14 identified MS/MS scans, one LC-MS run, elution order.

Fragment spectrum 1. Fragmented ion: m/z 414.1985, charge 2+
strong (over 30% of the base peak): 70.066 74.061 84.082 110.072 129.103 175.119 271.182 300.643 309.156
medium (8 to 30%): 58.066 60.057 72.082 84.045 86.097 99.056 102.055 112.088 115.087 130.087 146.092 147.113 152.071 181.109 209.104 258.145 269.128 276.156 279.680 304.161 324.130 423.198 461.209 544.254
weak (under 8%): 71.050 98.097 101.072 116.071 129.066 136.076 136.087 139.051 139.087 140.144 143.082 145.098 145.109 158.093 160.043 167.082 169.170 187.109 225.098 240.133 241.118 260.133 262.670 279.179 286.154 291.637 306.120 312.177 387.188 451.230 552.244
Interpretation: HADVEEK
How sure: 98%
Monoisotopic mass: 826.3821 Da
Bond coverage: 5 of 6
Protein's organism: Mycolicibacterium smegmatis
Measured neutral mass: 826.382 Da
Assigned peaks:
  72.082 imm. V
  84.045 imm. E-H2O
  84.082 imm. K-NH3
  102.055 imm. E
  110.072 imm. H
  129.103 y1-H2O
  130.087 y1-NH3
  147.113 y1
  181.109 a2
  209.104 b2
  258.145 y2-H2O
  276.156 y2
  306.120 b3-H2O
  324.130 b3
  387.188 y3-H2O
  423.198 b4
  552.244 b5

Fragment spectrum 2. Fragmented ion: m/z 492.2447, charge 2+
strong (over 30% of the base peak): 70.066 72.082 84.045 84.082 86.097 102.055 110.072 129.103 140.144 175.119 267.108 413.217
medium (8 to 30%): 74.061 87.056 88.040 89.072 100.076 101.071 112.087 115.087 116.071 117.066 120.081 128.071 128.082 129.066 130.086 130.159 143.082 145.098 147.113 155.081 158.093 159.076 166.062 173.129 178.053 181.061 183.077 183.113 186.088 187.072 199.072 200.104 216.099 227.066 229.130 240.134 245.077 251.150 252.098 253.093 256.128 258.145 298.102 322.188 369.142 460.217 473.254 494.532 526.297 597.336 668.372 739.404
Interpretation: EDAAALHEK
How sure: 99%
Monoisotopic mass: 982.4720 Da
Bond coverage: 6 of 8
Protein's organism: Mycolicibacterium smegmatis
Measured neutral mass: 982.475 Da
Assigned peaks:
  84.045 imm. E-H2O
  84.082 imm. K-NH3
  86.097 imm. L/I
  88.040 imm. D
  102.055 a1
  110.072 imm. H
  129.103 y1-H2O
  130.086 y1-NH3
  147.113 y1
  227.066 b2-H2O
  245.077 b2
  258.145 y2-H2O
  298.102 b3-H2O
  322.188 int(ALH)
  369.142 b4-H2O
  413.217 y3
  526.297 y4
  597.336 y5
  668.372 y6
  739.404 y7

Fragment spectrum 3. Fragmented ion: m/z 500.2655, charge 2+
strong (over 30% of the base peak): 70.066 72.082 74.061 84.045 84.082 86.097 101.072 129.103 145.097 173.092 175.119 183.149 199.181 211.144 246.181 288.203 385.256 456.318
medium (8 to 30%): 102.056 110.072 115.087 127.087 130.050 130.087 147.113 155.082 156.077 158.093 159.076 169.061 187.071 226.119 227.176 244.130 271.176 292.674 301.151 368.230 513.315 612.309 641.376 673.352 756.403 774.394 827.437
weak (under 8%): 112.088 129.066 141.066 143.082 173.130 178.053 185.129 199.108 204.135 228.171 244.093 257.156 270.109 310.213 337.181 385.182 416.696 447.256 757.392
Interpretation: TAADQQPIR
How sure: 99%
Monoisotopic mass: 998.5145 Da
Bond coverage: 7 of 8
Measured neutral mass: 998.516 Da
Assigned peaks:
  70.066 imm. P
  74.061 a1
  84.045 imm. Q-NH3
  86.097 imm. L/I
  101.072 imm. Q
  112.088 imm. R-NH3
  115.087 int(AA-CO)
  143.082 int(AA)
  145.097 a2
  155.082 b2-H2O
  158.093 y1-NH3
  159.076 int(AD-CO)
  173.092 b2
  175.119 y1
  183.149 int(PI-CO)
  187.071 int(AD)
  211.144 int(PI)
  226.119 b3-H2O
  244.093 int(DQ)
  244.130 b3
  271.176 y2-NH3
  288.203 y2
  368.230 y3-NH3
  385.256 y3
  513.315 y4
  641.376 y5
  756.403 y6
  827.437 y7

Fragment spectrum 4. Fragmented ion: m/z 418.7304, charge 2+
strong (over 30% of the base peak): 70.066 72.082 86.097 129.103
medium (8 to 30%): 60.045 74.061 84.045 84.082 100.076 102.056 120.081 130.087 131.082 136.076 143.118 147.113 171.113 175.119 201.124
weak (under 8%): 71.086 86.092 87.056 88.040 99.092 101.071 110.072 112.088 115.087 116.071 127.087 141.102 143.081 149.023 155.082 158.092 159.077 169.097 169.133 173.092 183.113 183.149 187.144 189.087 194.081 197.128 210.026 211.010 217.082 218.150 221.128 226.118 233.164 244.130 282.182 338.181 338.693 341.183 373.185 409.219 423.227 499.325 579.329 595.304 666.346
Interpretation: VAAATFEK
How sure: 95%
Monoisotopic mass: 835.4440 Da
Bond coverage: 4 of 7
Protein's organism: Mycolicibacterium smegmatis
Measured neutral mass: 835.446 Da
Assigned peaks:
  72.082 imm. V
  74.061 imm. T
  84.045 imm. E-H2O
  84.082 imm. K-NH3
  102.056 imm. E
  120.081 imm. F
  129.103 y1-H2O
  130.087 y1-NH3
  143.118 a2
  147.113 y1
  171.113 b2
  226.118 int(AAT-H2O)
  244.130 int(AAT)
  423.227 y3
  595.304 y5
  666.346 y6

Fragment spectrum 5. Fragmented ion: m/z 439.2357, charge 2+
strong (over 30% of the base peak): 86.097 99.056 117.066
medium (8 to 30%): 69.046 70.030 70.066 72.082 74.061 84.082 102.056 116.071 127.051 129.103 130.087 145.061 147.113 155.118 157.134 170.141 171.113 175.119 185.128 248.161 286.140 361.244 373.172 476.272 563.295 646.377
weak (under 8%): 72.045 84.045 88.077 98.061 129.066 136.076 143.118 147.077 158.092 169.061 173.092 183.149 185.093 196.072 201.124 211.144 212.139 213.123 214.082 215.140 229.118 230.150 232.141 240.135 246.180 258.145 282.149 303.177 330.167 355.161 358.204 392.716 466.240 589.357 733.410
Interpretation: GSSGIDLTK
How sure: 99%
Monoisotopic mass: 876.4553 Da
Bond coverage: 7 of 8
Protein's organism: Mycolicibacterium smegmatis
Measured neutral mass: 876.457 Da
Assigned peaks:
  74.061 imm. T
  84.082 imm. K-NH3
  86.097 imm. L/I
  117.066 a2
  127.051 b2-H2O
  129.103 y1-H2O
  130.087 y1-NH3
  143.118 int(GI-CO)
  145.061 b2
  147.113 y1
  171.113 int(GI)
  201.124 int(ID-CO)
  214.082 b3-H2O
  215.140 int(LT)
  229.118 int(ID)
  230.150 y2-H2O
  240.135 int(SGI-H2O)
  248.161 y2
  258.145 int(SGI)
  286.140 int(GID)
  330.167 int(DLT)
  358.204 y7-H2O 2+
  361.244 y3
  373.172 int(SGID)
  476.272 y4
  589.357 y5
  646.377 y6
  733.410 y7

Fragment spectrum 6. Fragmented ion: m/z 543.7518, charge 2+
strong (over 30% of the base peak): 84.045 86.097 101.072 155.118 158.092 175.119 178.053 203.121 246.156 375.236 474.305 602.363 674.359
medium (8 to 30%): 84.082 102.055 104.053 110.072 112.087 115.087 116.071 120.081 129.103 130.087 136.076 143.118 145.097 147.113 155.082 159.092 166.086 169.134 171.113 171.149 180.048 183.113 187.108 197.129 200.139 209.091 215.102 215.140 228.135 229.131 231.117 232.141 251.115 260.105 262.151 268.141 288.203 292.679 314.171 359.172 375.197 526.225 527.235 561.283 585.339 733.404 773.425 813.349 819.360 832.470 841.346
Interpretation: (pyro)-QREEWEAR
How sure: 99%
Monoisotopic mass: 1085.4890 Da
Bond coverage: 5 of 7
Protein's organism: Mycolicibacterium smegmatis
Measured neutral mass: 1085.489 Da
Assigned peaks:
  84.045 a1
  101.072 imm. Q
  102.055 imm. E
  112.087 imm. R-NH3
  158.092 y1-NH3
  159.092 imm. W
  175.119 y1
  229.131 y2-NH3
  246.156 y2
  251.115 b2-NH3
  268.141 b2
  375.197 y3
  526.225 b4
  561.283 y4
  813.349 a6
  819.360 y6
  841.346 b6

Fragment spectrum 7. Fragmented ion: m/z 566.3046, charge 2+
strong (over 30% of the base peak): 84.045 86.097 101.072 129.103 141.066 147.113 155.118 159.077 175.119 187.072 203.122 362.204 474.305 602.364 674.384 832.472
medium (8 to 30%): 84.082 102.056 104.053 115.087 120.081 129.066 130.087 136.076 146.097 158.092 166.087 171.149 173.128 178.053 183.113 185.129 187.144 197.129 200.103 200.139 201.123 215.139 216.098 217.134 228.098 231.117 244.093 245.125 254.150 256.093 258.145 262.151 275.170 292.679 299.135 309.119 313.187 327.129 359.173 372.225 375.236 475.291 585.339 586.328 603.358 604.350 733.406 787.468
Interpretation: ADGTLAQISQK
How sure: 99%
Monoisotopic mass: 1130.5932 Da
Bond coverage: 8 of 10
Measured neutral mass: 1130.595 Da
Assigned peaks:
  84.045 imm. Q-NH3
  84.082 imm. K-NH3
  86.097 imm. L/I
  101.072 imm. Q
  129.103 y1-H2O
  130.087 y1-NH3
  147.113 y1
  159.077 a2
  187.072 b2
  216.098 a3
  244.093 b3
  258.145 y2-NH3
  275.170 y2
  313.187 int(LAQ)
  327.129 b4-H2O
  362.204 y3
  475.291 y4
  585.339 y5-H2O
  674.384 y6
  787.468 y7

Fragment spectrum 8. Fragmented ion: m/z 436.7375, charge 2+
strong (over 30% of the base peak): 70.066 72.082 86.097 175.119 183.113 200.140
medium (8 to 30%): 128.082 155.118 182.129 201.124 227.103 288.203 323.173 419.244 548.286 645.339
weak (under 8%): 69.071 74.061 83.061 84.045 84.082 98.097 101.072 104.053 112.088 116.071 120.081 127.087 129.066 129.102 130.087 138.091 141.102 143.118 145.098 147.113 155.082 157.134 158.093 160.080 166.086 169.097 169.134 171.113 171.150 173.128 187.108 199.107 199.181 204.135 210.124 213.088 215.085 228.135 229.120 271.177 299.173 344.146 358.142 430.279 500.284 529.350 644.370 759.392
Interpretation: QVPEMIR
How sure: 98%
Monoisotopic mass: 871.4586 Da
Bond coverage: 5 of 6
Protein's organism: Mycolicibacterium smegmatis
Measured neutral mass: 871.460 Da
Assigned peaks:
  70.066 imm. P
  72.082 imm. V
  84.045 imm. E-H2O
  86.097 imm. L/I
  101.072 a1
  104.053 imm. M
  112.088 imm. R-NH3
  158.093 y1-NH3
  175.119 y1
  199.107 int(PE-CO)
  200.140 a2
  210.124 b2-H2O
  227.103 int(PE)
  228.135 b2
  271.177 y2-NH3
  288.203 y2
  323.173 y5 2+
  358.142 int(PEM)
  419.244 y3
  548.286 y4
  645.339 y5

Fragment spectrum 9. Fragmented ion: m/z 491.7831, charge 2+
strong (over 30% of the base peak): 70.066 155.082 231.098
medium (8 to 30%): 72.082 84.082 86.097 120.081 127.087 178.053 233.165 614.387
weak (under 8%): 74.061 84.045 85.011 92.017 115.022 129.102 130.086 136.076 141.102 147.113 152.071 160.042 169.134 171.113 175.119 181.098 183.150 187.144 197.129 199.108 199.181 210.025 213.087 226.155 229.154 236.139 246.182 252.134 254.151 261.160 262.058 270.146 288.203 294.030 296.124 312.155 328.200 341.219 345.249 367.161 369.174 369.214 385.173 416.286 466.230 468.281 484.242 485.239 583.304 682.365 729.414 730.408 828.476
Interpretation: GPVDPTAVVK
How sure: 99%
Monoisotopic mass: 981.5495 Da
Bond coverage: 8 of 9
Measured neutral mass: 981.552 Da
Assigned peaks:
  70.066 imm. P
  72.082 imm. V
  74.061 imm. T
  84.082 imm. K-NH3
  127.087 a2
  129.102 y1-H2O
  130.086 y1-NH3
  147.113 y1
  155.082 b2
  169.134 int(PV-CO)
  171.113 int(AV)
  181.098 int(PT-H2O)
  197.129 int(PV)
  199.108 int(PT)
  213.087 int(DP)
  226.155 a3
  229.154 y2-NH3
  236.139 b3-H2O
  246.182 y2
  252.134 int(PTA-H2O)
  254.151 b3
  270.146 int(PTA)
  312.155 int(PVD)
  345.249 y3
  369.174 b4
  369.214 int(PTAV)
  385.173 int(DPTA)
  416.286 y4
  466.230 b5
  468.281 int(PTAVV)
  614.387 y6
  729.414 y7
  828.476 y8

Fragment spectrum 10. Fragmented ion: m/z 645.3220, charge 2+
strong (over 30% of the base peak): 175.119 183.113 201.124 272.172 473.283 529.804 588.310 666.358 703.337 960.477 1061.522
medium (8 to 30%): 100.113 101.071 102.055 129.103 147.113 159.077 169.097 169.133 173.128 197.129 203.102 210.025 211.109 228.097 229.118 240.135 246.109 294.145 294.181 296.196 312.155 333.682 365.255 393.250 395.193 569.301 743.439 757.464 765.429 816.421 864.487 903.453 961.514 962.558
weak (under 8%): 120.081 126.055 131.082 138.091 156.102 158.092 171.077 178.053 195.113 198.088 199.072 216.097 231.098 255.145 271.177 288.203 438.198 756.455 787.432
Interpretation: EVTGSLDDGQLR
How sure: 99%
Monoisotopic mass: 1288.6259 Da
Bond coverage: 9 of 11
Measured neutral mass: 1288.629 Da
Assigned peaks:
  101.071 imm. Q
  102.055 a1
  131.082 int(TG-CO)
  158.092 y1-NH3
  159.077 int(TG)
  175.119 y1
  201.124 a2
  211.109 b2-H2O
  228.097 int(TGS-H2O)
  229.118 b2
  246.109 int(TGS)
  271.177 y2-NH3
  288.203 y2
  312.155 b3-H2O
  473.283 y4
  588.310 y5
  703.337 y6
  816.421 y7
  903.453 y8
  960.477 y9
  1061.522 y10

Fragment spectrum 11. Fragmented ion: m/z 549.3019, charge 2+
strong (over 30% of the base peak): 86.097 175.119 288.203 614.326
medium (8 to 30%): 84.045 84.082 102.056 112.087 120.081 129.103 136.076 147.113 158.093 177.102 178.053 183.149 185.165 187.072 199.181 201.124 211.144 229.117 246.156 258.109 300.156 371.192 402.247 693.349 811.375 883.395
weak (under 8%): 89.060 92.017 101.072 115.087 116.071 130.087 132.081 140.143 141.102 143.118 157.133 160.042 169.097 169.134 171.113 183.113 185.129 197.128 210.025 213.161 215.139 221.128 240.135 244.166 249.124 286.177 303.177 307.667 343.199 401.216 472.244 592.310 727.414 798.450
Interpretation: LDAALPAAEAR
How sure: 99%
Monoisotopic mass: 1096.5877 Da
Bond coverage: 6 of 10
Protein's organism: Mycolicibacterium smegmatis
Measured neutral mass: 1096.589 Da
Assigned peaks:
  84.045 imm. E-H2O
  86.097 imm. L/I
  102.056 imm. E
  112.087 imm. R-NH3
  158.093 y1-NH3
  175.119 y1
  201.124 a2
  229.117 b2
  240.135 int(PAA)
  246.156 y2
  258.109 int(DAA)
  300.156 b3
  307.667 y6 2+
  343.199 a4
  371.192 b4
  614.326 y6
  727.414 y7
  798.450 y8

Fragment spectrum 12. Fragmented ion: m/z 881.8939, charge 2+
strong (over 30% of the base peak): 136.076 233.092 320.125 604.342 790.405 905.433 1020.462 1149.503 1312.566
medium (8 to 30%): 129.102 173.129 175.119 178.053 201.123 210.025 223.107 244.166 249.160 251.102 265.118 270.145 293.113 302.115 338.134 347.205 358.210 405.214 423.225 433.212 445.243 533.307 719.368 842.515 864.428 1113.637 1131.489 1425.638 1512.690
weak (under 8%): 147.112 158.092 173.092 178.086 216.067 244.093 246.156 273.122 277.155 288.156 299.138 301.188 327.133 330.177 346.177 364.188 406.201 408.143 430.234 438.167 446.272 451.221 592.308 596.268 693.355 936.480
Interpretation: YSSLYEDDADASVTAR
How sure: 99%
Monoisotopic mass: 1761.7693 Da
Bond coverage: 14 of 15
Protein's organism: Mycolicibacterium smegmatis
Measured neutral mass: 1761.773 Da
Assigned peaks:
  136.076 imm. Y
  158.092 y1-NH3
  173.092 int(TA)
  173.129 int(SL-CO)
  175.119 y1
  201.123 int(SL)
  223.107 a2
  233.092 b2-H2O
  246.156 y2
  249.160 int(LY-CO)
  251.102 b2
  265.118 int(YE-CO)
  270.145 int(SSL-H2O)
  277.155 int(LY)
  288.156 int(SSL)
  293.113 int(YE)
  320.125 b3-H2O
  330.177 y3-NH3
  338.134 b3
  346.177 int(SLY-H2O)
  347.205 y3
  364.188 int(SLY)
  406.201 int(LYE)
  408.143 int(YED)
  423.225 a4
  433.212 b4-H2O
  446.272 y4
  451.221 b4
  533.307 y5
  596.268 b5-H2O
  604.342 y6
  719.368 y7
  790.405 y8
  905.433 y9
  1020.462 y10
  1131.489 y11-H2O
  1149.503 y11
  1312.566 y12
  1425.638 y13
  1512.690 y14

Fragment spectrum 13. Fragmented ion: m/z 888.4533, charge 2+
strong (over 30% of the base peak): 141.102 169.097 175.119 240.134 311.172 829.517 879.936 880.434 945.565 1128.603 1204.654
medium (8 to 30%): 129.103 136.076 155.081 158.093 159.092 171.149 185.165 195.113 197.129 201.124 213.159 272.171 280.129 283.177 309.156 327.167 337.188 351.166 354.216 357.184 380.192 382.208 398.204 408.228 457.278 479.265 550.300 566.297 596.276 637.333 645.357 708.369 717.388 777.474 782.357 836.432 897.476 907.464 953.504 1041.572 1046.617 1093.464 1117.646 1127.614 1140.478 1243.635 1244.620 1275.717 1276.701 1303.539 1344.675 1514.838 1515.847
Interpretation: RAEYENMQAPVVGGVR
How sure: 90%
Monoisotopic mass: 1774.8785 Da
Bond coverage: 4 of 15
Protein's organism: Mycolicibacterium smegmatis
Measured neutral mass: 1774.892 Da
Assigned peaks:
  136.076 imm. Y
  158.093 y1-NH3
  175.119 y1
  357.184 b3
  879.936 parent-NH3 2+
  880.434 parent-NH3 2+ M+1
  1093.464 b9
  1127.614 y11

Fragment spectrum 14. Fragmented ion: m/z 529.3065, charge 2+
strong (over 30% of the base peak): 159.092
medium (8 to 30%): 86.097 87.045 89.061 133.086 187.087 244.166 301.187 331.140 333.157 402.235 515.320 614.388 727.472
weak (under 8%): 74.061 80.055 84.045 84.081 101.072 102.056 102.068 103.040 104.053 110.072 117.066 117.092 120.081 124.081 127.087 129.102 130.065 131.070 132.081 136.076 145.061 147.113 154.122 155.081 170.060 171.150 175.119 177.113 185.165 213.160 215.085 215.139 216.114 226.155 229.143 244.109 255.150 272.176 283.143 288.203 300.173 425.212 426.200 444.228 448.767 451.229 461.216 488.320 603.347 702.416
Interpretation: SGWLVITGPK
How sure: 99%
Monoisotopic mass: 1056.5968 Da
Bond coverage: 8 of 9
Measured neutral mass: 1056.598 Da
Assigned peaks:
  74.061 imm. T
  84.081 imm. K-NH3
  86.097 imm. L/I
  117.066 a2
  127.087 int(GP-CO)
  129.102 y1-H2O
  145.061 b2
  147.113 y1
  155.081 int(GP)
  159.092 imm. W
  185.165 int(LV-CO)
  213.160 int(LV)
  215.139 int(IT)
  216.114 int(GW-CO)
  226.155 y2-H2O
  244.109 int(GW)
  244.166 y2
  272.176 int(WL-CO)
  300.173 int(WL)
  301.187 y3
  331.140 b3
  402.235 y4
  444.228 b4
  448.767 y8-NH3 2+
  515.320 y5
  614.388 y6
  727.472 y7

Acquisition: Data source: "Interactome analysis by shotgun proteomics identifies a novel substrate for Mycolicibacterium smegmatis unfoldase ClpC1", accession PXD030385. Origin (species): Mycolicibacterium smegmatis MC2 155. Interactome of the ClpC1 unfoldase in Mycolicibacterium smegmatis was profiled by co-immunoprecipitation of FLAG-tagged ClpC1 constructs and LC-MS/MS. Constructs were wild type, a Walker B trap mutant, the N-terminal domain only and the core without the N-terminal domain, with an empty-vector control, in biological triplicates. Digestion enzyme: trypsin. MS instrument: Q Exactive.